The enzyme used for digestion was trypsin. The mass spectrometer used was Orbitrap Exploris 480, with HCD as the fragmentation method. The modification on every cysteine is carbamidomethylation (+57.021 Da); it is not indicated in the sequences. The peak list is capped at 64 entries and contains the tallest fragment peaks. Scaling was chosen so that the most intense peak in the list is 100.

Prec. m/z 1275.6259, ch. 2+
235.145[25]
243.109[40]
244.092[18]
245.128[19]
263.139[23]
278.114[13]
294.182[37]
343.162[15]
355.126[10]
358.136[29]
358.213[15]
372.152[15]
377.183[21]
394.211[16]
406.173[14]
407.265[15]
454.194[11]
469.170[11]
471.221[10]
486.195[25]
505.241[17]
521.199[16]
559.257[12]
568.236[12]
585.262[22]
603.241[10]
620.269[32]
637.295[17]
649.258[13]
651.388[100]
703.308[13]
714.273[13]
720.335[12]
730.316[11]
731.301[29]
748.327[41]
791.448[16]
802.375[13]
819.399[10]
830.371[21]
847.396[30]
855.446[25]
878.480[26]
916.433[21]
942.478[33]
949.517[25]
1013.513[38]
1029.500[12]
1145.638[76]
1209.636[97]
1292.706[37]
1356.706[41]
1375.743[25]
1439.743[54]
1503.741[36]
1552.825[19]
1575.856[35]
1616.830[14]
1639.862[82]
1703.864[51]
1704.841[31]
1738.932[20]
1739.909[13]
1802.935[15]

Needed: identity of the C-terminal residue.
Lysine, K.

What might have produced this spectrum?
VYNQDQVSIM[+15.9949]FPVASGM[+15.9949]PFIFK
Estimated confidence: high

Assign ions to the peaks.
651.388  y5
1209.636  y11
1639.862  y15-64
1145.638  y11-64
1439.743  y13-64
1703.864  y15
748.327  b6
1356.706  y12
243.109  internal NQ
1013.513  y9
1292.706  y12-64
294.182  y2
1503.741  y13
942.478  y8
620.269  b5
847.396  b7
358.136  internal NQD
731.301  b6-17
878.480  y8-64
486.195  internal NQDQ
949.517  y9-64
235.145  a2
855.446  y7
263.139  b2
830.371  b7-17
377.183  b3
1738.932  y16-64
1552.825  y14-64
245.128  b2-18
244.092  internal QD
505.241  b4
791.448  y7-64
521.199  internal YNQD
372.152  internal QDQ
407.265  y3
343.162  internal DQV
358.213  internal PFI
1802.935  y16
1616.830  y14
406.173  internal YNQ
278.114  internal YN
559.257  internal PVASGM[+15.9949]
1029.500  b9-18
720.335  a6
730.316  b6-18
819.399  a7
603.241  b5-17
471.221  internal QDQV